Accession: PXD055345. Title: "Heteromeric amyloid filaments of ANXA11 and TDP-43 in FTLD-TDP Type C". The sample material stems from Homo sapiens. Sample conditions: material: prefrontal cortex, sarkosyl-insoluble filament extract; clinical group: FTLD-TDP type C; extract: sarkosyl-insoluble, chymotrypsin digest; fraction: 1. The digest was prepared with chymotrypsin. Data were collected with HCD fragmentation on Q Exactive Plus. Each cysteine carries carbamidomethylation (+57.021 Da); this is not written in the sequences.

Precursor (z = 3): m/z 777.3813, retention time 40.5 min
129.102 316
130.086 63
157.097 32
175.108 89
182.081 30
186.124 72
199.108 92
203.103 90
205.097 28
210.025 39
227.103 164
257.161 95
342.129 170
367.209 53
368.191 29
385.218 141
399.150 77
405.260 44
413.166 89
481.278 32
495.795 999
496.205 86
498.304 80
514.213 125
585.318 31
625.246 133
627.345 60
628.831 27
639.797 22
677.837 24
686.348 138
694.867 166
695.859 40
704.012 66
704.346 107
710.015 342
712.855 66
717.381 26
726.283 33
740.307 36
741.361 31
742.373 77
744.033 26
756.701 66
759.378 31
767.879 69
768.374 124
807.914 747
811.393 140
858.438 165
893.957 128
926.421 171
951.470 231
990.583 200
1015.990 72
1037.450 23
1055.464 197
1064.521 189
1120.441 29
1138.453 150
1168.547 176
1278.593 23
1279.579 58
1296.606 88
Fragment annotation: 175.108 [a2] | 182.081 [y1] | 199.108 [int. TP] | 203.103 [b2] | 227.103 [int. PE] | 342.129 [int. PED] | 399.150 [int. PGED] | 413.166 [int. PEDA] | 495.795 [y8++] | 496.205 [int. PGEDP] | 514.213 [int. PEDAT] | 625.246 [int. PEPGED] | 686.348 [y12-NH3++] | 694.867 [y12++] | 710.015 [y19+++] | 807.914 [y14++] | 858.438 [y15++] | 893.957 [y16++] | 951.470 [y17++] | 990.583 [y8] | 1015.990 [y18++] | 1064.521 [y19++]
Top candidate: TTPEDATPEPGEDPRVTRAKY (confidence 99%)
Modified residues: none
Calculated monoisotopic mass: 2329.1186 Da
Precursor error: +1.5 ppm
Intensity explained: 60%
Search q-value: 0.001
Residues whose order the peaks leave open: P8-E9, P10-D13, P14-K20
Probable second peptide in the scan: AGKQLEDGRTLSDY, charge 2, m/z 776.88; its peaks: 257.161 [b3] | 385.218 [b4] | 498.304 [b5] | 627.345 [b6] | 742.373 [b7] | 811.393 [y7] | 926.421 [y8] | 1055.464 [y9] | 1168.547 [y10] | 1296.606 [y11]